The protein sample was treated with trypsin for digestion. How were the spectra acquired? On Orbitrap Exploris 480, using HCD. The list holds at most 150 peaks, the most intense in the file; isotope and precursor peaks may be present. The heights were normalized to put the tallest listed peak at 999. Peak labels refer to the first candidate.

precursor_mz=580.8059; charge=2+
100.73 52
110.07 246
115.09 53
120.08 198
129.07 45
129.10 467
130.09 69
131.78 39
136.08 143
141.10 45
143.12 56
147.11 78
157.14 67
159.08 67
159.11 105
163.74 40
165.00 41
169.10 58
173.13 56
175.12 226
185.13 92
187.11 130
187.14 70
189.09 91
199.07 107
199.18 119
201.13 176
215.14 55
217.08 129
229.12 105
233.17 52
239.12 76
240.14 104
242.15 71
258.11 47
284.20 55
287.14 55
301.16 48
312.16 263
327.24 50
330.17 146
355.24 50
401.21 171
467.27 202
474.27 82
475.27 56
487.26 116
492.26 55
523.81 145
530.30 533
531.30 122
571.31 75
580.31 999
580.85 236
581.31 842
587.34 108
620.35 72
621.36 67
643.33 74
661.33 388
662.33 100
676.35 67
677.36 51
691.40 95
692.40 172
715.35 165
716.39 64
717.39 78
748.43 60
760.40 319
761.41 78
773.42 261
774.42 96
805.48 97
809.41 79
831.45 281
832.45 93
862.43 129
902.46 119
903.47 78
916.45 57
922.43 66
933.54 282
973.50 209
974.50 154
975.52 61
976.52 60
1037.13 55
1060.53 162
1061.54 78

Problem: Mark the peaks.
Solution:
y1-H2O 129.10
y1-NH3 130.09
y1 147.11
y2-NH3 187.11
a2 189.09
b2-H2O 199.07
b2 217.08
internal LAV 284.20
b3-H2O 312.16
b3 330.17
b4 401.21
y6 530.30
y6 isotope 531.30
y7-H2O 643.33
y7 661.33
y7 isotope 662.33
y8 760.40
y9 831.45
y9 isotope 832.45

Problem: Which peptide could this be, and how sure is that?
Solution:
1. DTLAVMPTGAGK, almost certain, 99%

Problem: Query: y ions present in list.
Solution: y1, y6, y7, y8 and y9.

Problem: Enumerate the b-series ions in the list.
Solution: b2, b3 and b4.

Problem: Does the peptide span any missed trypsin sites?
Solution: Count: 0.

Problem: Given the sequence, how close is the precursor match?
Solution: Compared with the calculated m/z (580.8026), the error amounts to +5.6 ppm.